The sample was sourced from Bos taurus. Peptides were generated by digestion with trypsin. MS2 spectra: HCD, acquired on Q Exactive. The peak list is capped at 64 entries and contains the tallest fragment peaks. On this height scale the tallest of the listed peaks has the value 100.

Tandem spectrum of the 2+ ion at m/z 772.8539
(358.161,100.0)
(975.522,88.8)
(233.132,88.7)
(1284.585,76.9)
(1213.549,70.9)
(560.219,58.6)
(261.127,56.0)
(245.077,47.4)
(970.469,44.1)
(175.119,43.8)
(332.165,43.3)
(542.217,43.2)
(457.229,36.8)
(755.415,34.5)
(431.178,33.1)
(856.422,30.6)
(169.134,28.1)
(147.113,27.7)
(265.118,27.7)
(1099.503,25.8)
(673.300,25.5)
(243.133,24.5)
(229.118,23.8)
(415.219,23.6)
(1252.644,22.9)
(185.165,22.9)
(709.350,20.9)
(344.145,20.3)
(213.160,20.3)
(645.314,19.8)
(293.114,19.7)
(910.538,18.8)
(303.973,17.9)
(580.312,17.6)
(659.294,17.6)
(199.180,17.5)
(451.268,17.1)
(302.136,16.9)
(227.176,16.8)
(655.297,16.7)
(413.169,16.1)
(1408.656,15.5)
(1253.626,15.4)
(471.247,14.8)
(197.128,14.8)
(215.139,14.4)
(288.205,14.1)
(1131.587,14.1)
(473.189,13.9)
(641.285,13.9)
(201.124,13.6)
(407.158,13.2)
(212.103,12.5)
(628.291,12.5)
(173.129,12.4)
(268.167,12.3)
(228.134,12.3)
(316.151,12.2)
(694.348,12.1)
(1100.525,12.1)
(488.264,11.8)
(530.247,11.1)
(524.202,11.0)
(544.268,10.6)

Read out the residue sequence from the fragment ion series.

The precursor has m/z 772.8539 and charge 2+, which gives a neutral mass of 1543.693 Da.

The y series goes from the C-terminus, and its starting value is water plus a proton (19.018):
y1 175.119: +156.101 = R
y2 288.205: +113.086 = L/I
y3 451.268: +163.063 = Y
y4 580.312: +129.044 = E
y5 709.350: +129.038 = E
y6 856.422: +147.072 = F
y7 970.469: +114.047 = N
y8 1099.503: +129.034 = E
y9 1213.549: +114.046 = N
y10 1284.585: +71.036 = A
Last y -> MH+ (whole peptide): 260.12 = possibly L/I + M(+15.99), or P + Y

b ions read from the N-terminal end; the starting point is a proton (1.007):
b2 261.127: +260.120 = possibly L/I + M(+15.99), or P + Y
b3 332.165: +71.038 = A

Sequence with mass gaps: [gap 260.120]ANENFEEYLR. Each L may be isoleucine.

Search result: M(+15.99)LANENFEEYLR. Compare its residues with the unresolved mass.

The gap of 260.120 is M(+15.99)L, calculated 260.119.
The peptide's calculated mass is 1543.698 Da.

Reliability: 99%
Annotation: 175.119 y1 | 288.205 y2 | 451.268 y3 | 580.312 y4 | 709.350 y5 | 856.422 y6 | 970.469 y7 | 1099.503 y8 | 1213.549 y9 | 1284.585 y10 | 261.127 b2 | 332.165 b3 | 197.128 b2-CH4SO | 268.167 b3-CH4SO | 233.132 a2